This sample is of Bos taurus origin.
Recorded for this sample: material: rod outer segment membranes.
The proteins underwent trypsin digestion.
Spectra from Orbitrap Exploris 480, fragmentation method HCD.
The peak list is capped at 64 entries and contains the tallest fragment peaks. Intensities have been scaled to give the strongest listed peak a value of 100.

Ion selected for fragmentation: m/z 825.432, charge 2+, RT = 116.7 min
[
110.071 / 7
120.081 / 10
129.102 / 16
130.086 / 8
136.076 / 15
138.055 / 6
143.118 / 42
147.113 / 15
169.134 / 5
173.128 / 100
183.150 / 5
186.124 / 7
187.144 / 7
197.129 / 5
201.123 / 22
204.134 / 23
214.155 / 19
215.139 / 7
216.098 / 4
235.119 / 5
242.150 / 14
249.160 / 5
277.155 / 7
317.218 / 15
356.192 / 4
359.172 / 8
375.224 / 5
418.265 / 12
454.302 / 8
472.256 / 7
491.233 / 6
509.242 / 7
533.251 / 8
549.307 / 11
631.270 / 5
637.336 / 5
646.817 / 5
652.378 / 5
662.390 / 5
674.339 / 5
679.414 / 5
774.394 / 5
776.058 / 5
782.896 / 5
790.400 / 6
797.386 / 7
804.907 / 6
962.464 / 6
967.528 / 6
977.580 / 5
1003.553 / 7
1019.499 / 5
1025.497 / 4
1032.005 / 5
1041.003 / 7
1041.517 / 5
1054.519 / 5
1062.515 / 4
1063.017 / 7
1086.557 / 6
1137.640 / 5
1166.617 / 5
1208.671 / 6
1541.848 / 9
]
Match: [Carbamidomethyl]-LANQYLEC[Carbamidomethyl]LILDK (0.70)
Observed mass: 1648.849 Da
Fragment matches: y1-18 129.10, y1-17 130.09, Y immonium 136.08, a1 143.12, y1 147.11, a2 214.16, b2 242.15, b3 356.19, y3 375.22, y8 1003.55, y9 1166.62